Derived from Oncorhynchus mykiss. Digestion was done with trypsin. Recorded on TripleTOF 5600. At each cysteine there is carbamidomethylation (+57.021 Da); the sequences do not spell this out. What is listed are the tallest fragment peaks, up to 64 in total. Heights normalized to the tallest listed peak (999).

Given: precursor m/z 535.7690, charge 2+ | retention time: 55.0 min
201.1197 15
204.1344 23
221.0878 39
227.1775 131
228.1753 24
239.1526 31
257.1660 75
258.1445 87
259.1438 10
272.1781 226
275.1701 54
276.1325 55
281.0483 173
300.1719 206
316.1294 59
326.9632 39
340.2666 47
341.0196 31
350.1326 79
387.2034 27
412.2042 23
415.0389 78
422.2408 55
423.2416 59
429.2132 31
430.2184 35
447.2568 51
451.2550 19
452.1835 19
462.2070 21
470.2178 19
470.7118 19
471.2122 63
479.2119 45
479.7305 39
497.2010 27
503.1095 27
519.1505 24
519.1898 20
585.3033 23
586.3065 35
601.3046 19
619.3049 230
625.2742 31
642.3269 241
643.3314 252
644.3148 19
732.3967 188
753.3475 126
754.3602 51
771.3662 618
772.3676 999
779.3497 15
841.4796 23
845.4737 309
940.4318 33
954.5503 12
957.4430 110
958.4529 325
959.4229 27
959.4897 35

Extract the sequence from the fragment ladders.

Precursor: m/z 535.7690; charge: 2+; neutral mass: 1069.523 Da.

Start at 19.018 (water plus a proton) and follow the y series from the C-terminus:
y2 275.1701: +256.1523 = possibly K + Q (order not shown)
y3 422.2408: +147.0707 = F
y4 585.3033: +163.0625 = Y
y5 642.3269: +57.0236 = G
y6 771.3662: +129.0393 = E
y7 957.4430: +186.0768 = W
From the final y ion to the whole peptide (MH+): 113.09 = L/I

Series: b; read from: N-terminus; start: a proton (1.007):
b2 300.1719: +299.1646 = possibly L/I + W (order not shown)
b3 429.2132: +129.0413 = E

Putting the steps together: LWEGYF[gap 256.1523]. This is not a full sequence. I and L are not distinguished.

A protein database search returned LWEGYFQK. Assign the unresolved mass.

The gap of 256.1523 is QK, calculated 256.154.
Calculated mass 1069.523 Da; observed 1069.523 Da.

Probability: 0.99
Peak annotations: 258.1445: y2-NH3; 272.1781: a2; 275.1701: y2; 300.1719: b2; 350.1326: int EGY; 422.2408: y3; 429.2132: b3; 470.2178: y7-H2O²⁺; 470.7118: y7-NH3²⁺; 497.2010: int EGYF; 585.3033: y4; 642.3269: y5; 753.3475: y6-H2O; 771.3662: y6; 940.4318: y7-NH3; 957.4430: y7